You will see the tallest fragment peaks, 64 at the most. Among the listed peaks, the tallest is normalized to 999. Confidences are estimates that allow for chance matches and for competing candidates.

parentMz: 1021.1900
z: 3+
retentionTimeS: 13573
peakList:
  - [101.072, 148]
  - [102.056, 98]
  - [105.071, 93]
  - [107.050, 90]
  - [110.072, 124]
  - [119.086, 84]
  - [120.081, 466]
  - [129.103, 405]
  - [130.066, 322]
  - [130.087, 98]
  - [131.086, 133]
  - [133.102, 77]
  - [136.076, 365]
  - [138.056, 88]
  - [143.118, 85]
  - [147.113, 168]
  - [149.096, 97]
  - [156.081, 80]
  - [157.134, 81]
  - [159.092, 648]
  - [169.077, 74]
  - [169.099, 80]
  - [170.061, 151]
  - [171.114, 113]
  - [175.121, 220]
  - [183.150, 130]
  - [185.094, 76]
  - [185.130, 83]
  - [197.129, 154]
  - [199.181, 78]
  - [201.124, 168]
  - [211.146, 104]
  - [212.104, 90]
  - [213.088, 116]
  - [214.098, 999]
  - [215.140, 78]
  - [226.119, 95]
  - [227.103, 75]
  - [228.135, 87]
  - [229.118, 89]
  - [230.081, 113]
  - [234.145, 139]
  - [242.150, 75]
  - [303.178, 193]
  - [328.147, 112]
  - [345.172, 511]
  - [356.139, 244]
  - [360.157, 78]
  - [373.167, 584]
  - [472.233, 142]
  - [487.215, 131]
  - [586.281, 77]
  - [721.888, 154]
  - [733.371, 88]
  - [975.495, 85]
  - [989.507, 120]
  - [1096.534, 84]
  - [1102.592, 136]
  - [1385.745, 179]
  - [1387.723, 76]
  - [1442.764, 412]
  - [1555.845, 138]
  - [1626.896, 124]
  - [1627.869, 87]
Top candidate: WWVADSNVFTEVAIGPSVLNAARDDISK picked at isotope +1, 90%
Mods: none
Protein match: Isoleucine--tRNA ligase, mitochondrial (IARS2, Q9NSE4)
Position in protein: 698-725
Taxon: Homo sapiens
Order not shown by the fragments: A4-V12, P16-V18, N20-I26
Fragment assignments: imm W at 159.09; b2 at 373.17; a2 at 345.17; imm F at 120.08; y14 at 1442.76; y1-H2O at 129.10; y13 at 1385.75; y1 at 147.11; y14^2 at 721.89; b3 at 472.23; y2 at 234.15; y15 at 1555.85; y10 at 1102.59; y16 at 1626.90; y9 at 989.51; imm E at 102.06; y1-NH3 at 130.09; int AIG at 242.15

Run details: Sampled organism(s): Homo sapiens. Sample conditions: material: peripheral blood mononuclear cells; treatment: inflammatory stimulation plus dexamethasone; extract: cytoplasmic proteins. Digestion: trypsin. Peptide fragmentation: HCD.